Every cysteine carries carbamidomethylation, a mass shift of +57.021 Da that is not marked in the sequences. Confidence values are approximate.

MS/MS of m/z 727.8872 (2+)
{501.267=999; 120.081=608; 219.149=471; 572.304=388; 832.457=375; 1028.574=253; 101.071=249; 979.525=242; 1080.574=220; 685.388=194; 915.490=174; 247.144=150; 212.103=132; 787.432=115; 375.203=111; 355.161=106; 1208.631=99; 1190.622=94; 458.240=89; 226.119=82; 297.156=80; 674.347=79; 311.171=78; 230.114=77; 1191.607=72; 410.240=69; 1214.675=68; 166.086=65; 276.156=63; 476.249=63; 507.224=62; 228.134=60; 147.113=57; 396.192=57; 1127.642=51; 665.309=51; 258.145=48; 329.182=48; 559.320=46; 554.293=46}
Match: FVQTFFLAPQEK (confidence 0.99)
PTMs: none
Chemical formula: C71H103N15O18
Calculated mass: 1453.7606 Da
Error: -0.5 ppm
Backbone bonds with an ion: 9 of 11
Fragment annotation:
immonium Q	101.07
immonium F	120.08
y1	147.11
int(QT-H2O)	212.10
a2	219.15
int(PQ)	226.12
int(VQ)	228.13
int(QT)	230.11
b2	247.14
y2-H2O	258.15
y2	276.16
int(APQ)	297.16
int(VQT-H2O)	311.17
int(VQT)	329.18
int(PQE)	355.16
b3	375.20
int(TFF)	396.19
int(LAPQ)	410.24
b4-H2O	458.24
b4	476.25
y4	501.27
y5-H2O	554.29
y5	572.30
y6	685.39
y7	832.46
y8	979.53
y9	1080.57
y10-H2O	1190.62
y10-NH3	1191.61
y10	1208.63

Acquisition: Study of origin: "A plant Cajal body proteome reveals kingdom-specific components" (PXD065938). The sample material stems from Nicotiana benthamiana. Peptides were generated by digestion with trypsin. The software merged each recognised isotope cluster into one peak at charge 1.